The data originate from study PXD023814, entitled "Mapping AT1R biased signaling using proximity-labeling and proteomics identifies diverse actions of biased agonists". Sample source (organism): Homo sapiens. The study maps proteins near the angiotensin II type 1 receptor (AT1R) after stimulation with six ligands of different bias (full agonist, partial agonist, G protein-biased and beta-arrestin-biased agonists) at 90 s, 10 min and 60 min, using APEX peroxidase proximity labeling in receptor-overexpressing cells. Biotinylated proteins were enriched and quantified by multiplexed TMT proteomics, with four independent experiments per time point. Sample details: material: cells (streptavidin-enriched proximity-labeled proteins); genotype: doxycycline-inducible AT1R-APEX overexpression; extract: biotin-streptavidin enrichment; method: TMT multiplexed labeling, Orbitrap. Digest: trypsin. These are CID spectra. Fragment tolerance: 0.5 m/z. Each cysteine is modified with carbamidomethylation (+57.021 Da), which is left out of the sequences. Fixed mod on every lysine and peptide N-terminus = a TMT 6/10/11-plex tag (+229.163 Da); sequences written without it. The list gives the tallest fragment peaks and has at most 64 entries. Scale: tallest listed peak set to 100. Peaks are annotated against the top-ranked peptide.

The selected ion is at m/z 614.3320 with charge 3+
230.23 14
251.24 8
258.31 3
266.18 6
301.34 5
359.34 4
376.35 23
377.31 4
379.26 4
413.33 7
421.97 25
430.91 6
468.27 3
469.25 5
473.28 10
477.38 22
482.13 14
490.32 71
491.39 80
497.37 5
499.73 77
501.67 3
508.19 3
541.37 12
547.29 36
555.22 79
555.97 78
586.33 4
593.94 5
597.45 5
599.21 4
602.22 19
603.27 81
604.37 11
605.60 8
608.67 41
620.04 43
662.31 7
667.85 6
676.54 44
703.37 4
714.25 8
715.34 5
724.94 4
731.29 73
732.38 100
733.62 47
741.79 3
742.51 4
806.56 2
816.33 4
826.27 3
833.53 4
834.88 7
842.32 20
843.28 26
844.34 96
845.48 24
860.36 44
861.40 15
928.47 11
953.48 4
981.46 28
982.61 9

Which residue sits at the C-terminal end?
Lysine (K).

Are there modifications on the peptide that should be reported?
Modifications to report: none.

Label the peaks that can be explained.
y1 +K: 376.35
y2 +N: 490.32
y3 +L: 603.27
y4 +E: 732.38
y5 +Q: 860.36
y5 2+: 430.91
y6 2+ +H: 499.73
y7 2+ +L: 555.97
y10 2+ +NEE: 741.79
b3 +ENE: 602.22
b4 +E: 731.29
b5 +L: 844.34
b6 +H: 981.46
b6 2+: 491.39
b7 2+ +Q: 555.22
b8 2+ +E: 620.04
b9 2+ +L: 676.54
y3-NH3: 586.33
b4-NH3: 714.25
b6-H2O 2+: 482.13
b2 or y2-NH3: 473.28
y1 13C: 377.31
y3 13C: 604.37
b5 13C: 845.48
y5 13C: 861.40
b6 13C: 982.61

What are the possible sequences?
  ENEELHQELNK	99%

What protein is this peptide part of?
Centrosomal protein of 89 kDa (CEP89, Q96ST8), residues 404 to 414.